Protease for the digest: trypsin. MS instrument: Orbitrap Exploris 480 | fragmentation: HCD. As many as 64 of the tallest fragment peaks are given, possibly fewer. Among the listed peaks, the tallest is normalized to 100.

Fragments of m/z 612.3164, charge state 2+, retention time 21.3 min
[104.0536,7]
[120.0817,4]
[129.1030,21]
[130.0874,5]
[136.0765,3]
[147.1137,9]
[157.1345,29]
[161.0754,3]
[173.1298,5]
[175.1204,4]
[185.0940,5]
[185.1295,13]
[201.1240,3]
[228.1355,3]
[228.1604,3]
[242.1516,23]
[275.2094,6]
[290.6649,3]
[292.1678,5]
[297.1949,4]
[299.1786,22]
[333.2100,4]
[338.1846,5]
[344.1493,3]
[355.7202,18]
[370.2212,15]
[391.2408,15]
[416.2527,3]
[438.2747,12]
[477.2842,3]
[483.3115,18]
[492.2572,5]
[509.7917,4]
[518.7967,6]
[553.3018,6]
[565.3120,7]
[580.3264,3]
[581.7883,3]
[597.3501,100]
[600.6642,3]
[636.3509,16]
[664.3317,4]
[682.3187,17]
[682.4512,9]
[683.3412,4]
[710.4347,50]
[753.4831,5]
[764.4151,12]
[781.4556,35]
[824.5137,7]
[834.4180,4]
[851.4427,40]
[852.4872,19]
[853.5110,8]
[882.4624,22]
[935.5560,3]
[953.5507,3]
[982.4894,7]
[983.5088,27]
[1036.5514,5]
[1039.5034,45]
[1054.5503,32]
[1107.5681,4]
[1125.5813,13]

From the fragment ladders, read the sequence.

Precursor m/z = 612.3164, charge = 2+, neutral mass = 1222.618 Da.

The y-ion series, read from the C-terminus, with a start of 19.018 (water plus a proton):
y1 175.1204: +156.1026 = R
y2 338.1846: +163.0642 = Y
y4 565.3120: +227.1274 = a gap that could be A + R, or L/I + N, or Q + V
y5 636.3509: +71.0389 = A
y6 764.4151: +128.0642 = Q
y7 851.4427: +87.0276 = S
y8 982.4894: +131.0467 = M
y9 1039.5034: +57.0140 = G
Last y ion to whole peptide (MH+): 184.12 = a gap that could be A + L/I

Stepping through the b ions from the N-terminus, beginning from a proton (1.007):
b2 185.1295: +184.1222 = a gap that could be A + L/I
b3 242.1516: +57.0221 = G

From these steps alone: <gap 184.1222>GMSQA<gap 227.1274>YR.

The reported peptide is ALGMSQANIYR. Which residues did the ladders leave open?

184.1222: AL, 184.121 by calculation
227.1274: NI, 227.127 by calculation
Calculated mass 1222.613 Da; observed 1222.618 Da.

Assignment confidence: very strong, 99%
Fragment matches: 175.12 (y1) | 338.18 (y2) | 565.31 (y4) | 636.35 (y5) | 764.42 (y6) | 851.44 (y7) | 982.49 (y8) | 1039.50 (y9) | 185.13 (b2) | 242.15 (b3) | 834.42 (y7-NH3) | 157.13 (a2) | 104.05 (imm. M) | 136.08 (imm. Y)
Probably mixed in: RVNINIAATTVEDYKK, 3+, precursor 612.34. Ions: 147.11 (y1) | 275.21 (y2) | 370.22 (b3) | 438.27 (y3) | 553.30 (y4) | 597.35 (b5) | 710.43 (b6) | 882.46 (y7) | 983.51 (y8) | 1054.55 (y9) | 1125.58 (y10)